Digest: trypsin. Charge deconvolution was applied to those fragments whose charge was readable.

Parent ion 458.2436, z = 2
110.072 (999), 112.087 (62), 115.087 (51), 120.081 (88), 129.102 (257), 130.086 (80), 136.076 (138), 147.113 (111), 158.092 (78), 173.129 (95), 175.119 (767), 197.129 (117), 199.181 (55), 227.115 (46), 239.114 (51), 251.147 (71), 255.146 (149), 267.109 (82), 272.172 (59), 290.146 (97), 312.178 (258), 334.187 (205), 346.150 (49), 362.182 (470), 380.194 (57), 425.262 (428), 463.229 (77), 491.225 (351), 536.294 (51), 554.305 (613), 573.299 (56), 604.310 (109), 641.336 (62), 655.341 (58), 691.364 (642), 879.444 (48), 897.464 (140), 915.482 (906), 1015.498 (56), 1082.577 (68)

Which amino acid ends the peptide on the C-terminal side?
Arginine, written R.

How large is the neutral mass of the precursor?
Neutral mass: 914.473 Da; formula: (m/z − 1.00728) × 2.

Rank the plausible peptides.
(pyro)-QLHELHR (very high, 99%)

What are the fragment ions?
Imm-H (110.072), Imm-R-NH3 (112.087), y1-NH3 (158.092), y1 (175.119), a2 (197.129), int(HE-CO) (239.114), int(HE) (267.109), y2 (312.178), a3 (334.187), b3 (362.182), int(LHE) (380.194), y3 (425.262), a4 (463.229), b4 (491.225), y4-H2O (536.294), y4 (554.305), b5 (604.310), y5 (691.364), precursor (915.482)